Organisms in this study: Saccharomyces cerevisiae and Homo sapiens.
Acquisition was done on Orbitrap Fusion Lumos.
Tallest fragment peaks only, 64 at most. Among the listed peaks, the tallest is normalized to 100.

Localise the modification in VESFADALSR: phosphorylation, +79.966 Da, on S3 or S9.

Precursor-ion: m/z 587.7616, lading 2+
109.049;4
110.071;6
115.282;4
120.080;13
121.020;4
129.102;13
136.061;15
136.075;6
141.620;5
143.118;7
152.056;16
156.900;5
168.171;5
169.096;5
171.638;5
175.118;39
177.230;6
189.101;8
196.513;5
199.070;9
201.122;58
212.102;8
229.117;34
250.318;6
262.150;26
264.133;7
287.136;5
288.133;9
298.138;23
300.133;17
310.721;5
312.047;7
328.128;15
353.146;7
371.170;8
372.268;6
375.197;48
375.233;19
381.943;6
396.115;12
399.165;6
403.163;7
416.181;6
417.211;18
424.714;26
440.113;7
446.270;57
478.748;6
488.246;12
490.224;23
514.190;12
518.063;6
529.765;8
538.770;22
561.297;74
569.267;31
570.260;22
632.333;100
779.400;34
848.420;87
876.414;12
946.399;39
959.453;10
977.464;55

The modification resides on S3; written in full, VES[Phospho]FADALSR. The ion evidence from y4 at 446.270, y5 at 561.297 and y6 at 632.333 matches a modified S3 and not a modification on S9.

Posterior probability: 99%
What each peak is: 632.333 -> y6; 848.420 -> y8-98; 561.297 -> y5; 201.122 -> a2; 446.270 -> y4; 977.464 -> y9-98; 946.399 -> y8; 175.118 -> y1; 229.117 -> b2; 779.400 -> y7; 424.714 -> y8-98^2; 262.150 -> y2; 298.138 -> b3-98; 538.770 -> parent-98^2; 375.233 -> y3; 120.080 -> imm F; 396.115 -> b3